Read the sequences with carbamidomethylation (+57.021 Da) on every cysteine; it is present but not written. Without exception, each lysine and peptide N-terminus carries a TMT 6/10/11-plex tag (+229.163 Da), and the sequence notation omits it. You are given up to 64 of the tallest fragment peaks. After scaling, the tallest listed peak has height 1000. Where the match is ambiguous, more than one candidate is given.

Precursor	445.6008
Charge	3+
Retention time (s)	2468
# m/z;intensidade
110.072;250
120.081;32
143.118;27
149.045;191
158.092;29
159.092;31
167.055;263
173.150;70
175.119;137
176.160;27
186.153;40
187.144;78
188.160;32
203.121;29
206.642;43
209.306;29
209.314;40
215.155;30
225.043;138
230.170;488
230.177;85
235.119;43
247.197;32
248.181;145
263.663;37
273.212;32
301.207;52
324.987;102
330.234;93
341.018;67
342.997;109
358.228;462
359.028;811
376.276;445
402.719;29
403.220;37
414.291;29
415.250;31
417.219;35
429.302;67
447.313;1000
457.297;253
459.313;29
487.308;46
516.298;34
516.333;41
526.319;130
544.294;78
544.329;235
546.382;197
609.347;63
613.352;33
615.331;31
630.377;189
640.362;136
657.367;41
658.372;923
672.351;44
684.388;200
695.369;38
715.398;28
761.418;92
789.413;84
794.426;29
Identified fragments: 230.17 -> tag ion, 330.23 -> a1, 358.23 -> b1, 376.28 -> y1, 429.30 -> a2, 447.31 -> y2, 457.30 -> b2, 516.33 -> a3, 526.32 -> b3-H2O, 544.33 -> b3, 546.38 -> y3, 630.38 -> a4, 640.36 -> b4-H2O, 658.37 -> b4, 761.42 -> a5, 789.41 -> b5
Match: QVSNMVAK
Confidence in the match: 99%
Modified residues: only the fixed ones | Calculated mass: 1333.7794 Da | Matched intensity: 55% | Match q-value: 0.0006 | Source protein: DNA-dependent protein kinase catalytic subunit (PRKDC, P78527) | Residues: 322-329 | Protein's organism: Homo sapiens | Measured neutral mass: 1333.781 Da

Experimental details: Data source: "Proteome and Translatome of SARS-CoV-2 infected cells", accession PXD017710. Species: Homo sapiens. Sample conditions: run type: fraction series; material: cells; fraction: 6. The protease used was trypsin. Recorded with HCD fragmentation (instrument: Q Exactive HF).